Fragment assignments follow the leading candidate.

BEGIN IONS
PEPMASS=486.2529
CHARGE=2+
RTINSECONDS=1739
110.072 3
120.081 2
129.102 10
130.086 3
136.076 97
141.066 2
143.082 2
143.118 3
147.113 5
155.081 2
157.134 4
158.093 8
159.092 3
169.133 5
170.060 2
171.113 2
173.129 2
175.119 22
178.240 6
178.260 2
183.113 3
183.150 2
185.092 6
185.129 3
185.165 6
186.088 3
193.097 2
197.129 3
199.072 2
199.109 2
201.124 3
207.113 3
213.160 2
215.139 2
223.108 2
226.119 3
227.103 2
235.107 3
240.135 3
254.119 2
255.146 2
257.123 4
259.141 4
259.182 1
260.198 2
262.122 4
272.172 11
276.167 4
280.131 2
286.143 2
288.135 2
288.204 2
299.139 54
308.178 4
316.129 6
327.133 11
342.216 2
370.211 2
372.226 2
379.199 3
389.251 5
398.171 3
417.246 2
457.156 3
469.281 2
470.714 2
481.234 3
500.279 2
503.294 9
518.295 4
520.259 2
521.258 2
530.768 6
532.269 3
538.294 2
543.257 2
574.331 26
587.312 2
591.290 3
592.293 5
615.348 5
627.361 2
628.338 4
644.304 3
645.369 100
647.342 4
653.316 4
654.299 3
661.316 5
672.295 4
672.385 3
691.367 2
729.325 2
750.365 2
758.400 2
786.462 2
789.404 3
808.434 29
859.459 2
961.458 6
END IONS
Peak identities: 175.119 (y(1) +R) | 276.167 (y(2) +T) | 389.251 (y(3) +L) | 503.294 (y(4) +N) | 574.331 (y(5) +A) | 645.369 (y(6) +A) | 808.434 (y(7) +Y) | 327.133 (b(2) +YY) | 398.171 (b(3) +A) | 158.093 (y(1)-NH3) | 259.141 (y(2)-NH3) | 372.226 (y(3)-NH3) | 627.361 (y(6)-H2O) | 628.338 (y(6)-NH3) | 299.139 (a(2)) | 143.082 (int AA) | 186.088 (int AN) | 197.129 (int LT-H2O) | 207.113 (int YA-CO) | 215.139 (int LT) | 235.107 (int YA) | 257.123 (int AAN) | 370.211 (int AANL) | 136.076 (imm Y)
Hits:
#1 YYAANLTR (prob. 99%)
Precursor mass error: +4.1 ppm; Bonds covered: 7 of 7; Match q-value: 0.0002; Observed mass: 970.491 Da; Peptide ends: one end was not made by the enzyme

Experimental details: Sample origin: Moorella thermoacetica ATCC 39073. Recorded for this sample: strain: ATCC 39073. The proteins had been digested by trypsin. Fragmentation by HCD; spectra measured on Orbitrap Fusion Lumos.